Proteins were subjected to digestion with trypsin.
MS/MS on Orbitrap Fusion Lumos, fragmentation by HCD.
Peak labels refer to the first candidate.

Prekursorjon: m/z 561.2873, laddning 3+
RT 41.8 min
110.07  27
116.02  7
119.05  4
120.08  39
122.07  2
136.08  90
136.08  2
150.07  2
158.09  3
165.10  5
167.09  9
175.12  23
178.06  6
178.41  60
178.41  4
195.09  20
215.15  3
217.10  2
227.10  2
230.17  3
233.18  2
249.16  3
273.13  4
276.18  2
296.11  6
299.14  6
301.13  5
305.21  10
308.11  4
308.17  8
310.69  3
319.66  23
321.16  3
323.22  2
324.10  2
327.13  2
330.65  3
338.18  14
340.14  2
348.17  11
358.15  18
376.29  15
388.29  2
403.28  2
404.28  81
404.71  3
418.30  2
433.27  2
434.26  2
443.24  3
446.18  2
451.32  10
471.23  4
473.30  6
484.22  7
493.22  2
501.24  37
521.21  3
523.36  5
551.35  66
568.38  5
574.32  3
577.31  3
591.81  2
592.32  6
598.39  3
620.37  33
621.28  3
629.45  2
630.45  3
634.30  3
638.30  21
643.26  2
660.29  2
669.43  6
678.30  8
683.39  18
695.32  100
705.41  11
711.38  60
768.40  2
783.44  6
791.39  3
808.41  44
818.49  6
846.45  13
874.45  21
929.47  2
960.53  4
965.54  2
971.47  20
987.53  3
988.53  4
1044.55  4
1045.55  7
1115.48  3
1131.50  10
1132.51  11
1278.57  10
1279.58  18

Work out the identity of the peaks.
  110.07 Imm-H
  120.08 Imm-F
  136.08 Imm-Y
  158.09 y1-NH3
  167.09 internal GH-CO
  175.12 y1
  195.09 internal GH
  273.13 internal HY-CO
  296.11 internal C(+57.02)Y-CO
  299.14 internal YY-CO
  301.13 internal HY
  305.21 intact tag
  308.11 internal FC(+57.02)
  308.17 internal LGH
  319.66 y4++
  321.16 y2-NH3
  324.10 internal C(+57.02)Y
  327.13 internal YY
  338.18 y2
  348.17 y5++
  358.15 internal GHY
  376.29 a1
  404.28 b1
  404.71 y6++
  471.23 internal YLGH
  484.22 y3-NH3
  501.24 y3
  521.21 internal GHYY
  523.36 a2
  551.35 b2
  621.28 y4-NH3
  638.30 y4
  678.30 y5-NH3
  683.39 a3
  695.32 y5
  711.38 b3
  791.39 y6-NH3
  808.41 y6
  846.45 a4
  874.45 b4
  971.47 y7
  987.53 b5
  1044.55 b6
  1131.50 y8
  1132.51 y8 isotope
  1278.57 y9

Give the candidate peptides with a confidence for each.
(+304.21)-VFC(+57.02)YLGHYYR - 99%

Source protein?
Superkiller complex protein 3 (SKIC3, Q6PGP7), residues 495 to 504.

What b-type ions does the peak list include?
b1, b2, b3, b4, b5 and b6.